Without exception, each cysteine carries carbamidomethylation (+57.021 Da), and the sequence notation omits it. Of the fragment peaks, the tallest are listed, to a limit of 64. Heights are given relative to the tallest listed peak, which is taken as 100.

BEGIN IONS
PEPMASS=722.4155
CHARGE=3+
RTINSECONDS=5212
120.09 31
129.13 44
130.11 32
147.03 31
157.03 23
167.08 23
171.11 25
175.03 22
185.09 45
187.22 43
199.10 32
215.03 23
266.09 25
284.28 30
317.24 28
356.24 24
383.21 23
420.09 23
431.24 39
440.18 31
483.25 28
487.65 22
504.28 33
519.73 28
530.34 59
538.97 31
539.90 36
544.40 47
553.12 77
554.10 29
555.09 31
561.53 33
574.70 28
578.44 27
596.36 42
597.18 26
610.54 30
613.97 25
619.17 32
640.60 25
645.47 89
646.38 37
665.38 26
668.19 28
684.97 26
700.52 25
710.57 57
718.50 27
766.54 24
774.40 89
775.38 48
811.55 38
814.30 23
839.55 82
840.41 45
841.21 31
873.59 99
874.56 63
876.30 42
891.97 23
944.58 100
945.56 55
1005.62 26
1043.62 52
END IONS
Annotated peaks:
944.58 y(9)
873.59 y(8)
645.47 y(6)
774.40 y(7)
839.55 b(8)
874.56 y(8) 13C
710.57 b(7)
945.56 y(9) 13C
1043.62 y(10)
775.38 y(7) 13C
544.40 y(5)
840.41 b(8) 13C
129.13 y(1)-H2O
596.36 b(6)
431.24 y(4)
811.55 b(16)²⁺
646.38 y(6) 13C
147.03 y(1)
483.25 b(5)
317.24 y(3)
578.44 b(6)-H2O
1005.62 b(10)-H2O
891.97 y(17)²⁺
Potential peptides:
1. GRGIVLNEPSVVAVETINGIK, 0.99
Mods: none
Precursor mass error: +1.4 ppm
Explained intensity: 49%
Neutral mass: 2164.225 Da
Order not shown by the fragments: G1-I4, P9-V11, G19-I20

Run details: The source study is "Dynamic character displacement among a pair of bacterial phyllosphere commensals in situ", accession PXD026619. Organisms in this study: Rhizobium sp. Leaf68 and Sphingomonas sp. Leaf257. Proteolytic enzyme: trypsin. Peptides were fragmented with HCD and the spectra were recorded on Orbitrap Fusion. Fragments were measured at unit resolution, so match them within 0.5 m/z.